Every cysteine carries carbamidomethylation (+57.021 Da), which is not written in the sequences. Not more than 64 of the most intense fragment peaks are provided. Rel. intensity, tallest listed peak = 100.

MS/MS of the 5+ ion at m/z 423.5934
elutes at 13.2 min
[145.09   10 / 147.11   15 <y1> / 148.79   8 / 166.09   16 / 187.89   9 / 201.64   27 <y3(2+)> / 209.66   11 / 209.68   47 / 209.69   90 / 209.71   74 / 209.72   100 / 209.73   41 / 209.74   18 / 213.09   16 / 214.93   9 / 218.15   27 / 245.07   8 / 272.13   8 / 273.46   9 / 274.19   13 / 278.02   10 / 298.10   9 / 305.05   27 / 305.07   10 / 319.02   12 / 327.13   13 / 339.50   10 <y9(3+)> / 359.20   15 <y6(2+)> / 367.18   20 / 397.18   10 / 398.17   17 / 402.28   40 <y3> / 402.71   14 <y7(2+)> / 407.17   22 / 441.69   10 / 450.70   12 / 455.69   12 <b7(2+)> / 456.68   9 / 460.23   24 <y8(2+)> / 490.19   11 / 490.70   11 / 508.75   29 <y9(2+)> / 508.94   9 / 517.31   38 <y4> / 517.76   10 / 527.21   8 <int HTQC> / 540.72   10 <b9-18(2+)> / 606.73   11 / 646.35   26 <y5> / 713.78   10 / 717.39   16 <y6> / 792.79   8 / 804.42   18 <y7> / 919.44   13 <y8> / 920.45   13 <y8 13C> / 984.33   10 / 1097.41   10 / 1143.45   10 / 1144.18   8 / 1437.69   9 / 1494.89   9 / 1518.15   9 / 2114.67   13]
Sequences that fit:
- VM(+15.99)HTQCHSTPDSAEDVRK (confidence 0.98)
Modifications: oxidation on M2
Elemental formula: C84H136N28O32S2
Theoretical neutral mass: 2112.9317 Da
Mass error: -0.5 ppm
Backbone bonds with an ion: 9 of 17
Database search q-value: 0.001
Source protein: Alpha-2-HS-glycoprotein (Ahsg, P29699)
Species: Mus musculus
Observed mass: 2112.931 Da

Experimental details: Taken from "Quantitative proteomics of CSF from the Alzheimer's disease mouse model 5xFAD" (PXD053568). Source species: Mus musculus. Recorded for this sample: material: cerebrospinal fluid. Digestion protease: trypsin. Acquisition details: instrument Q Exactive HF, fragmentation HCD.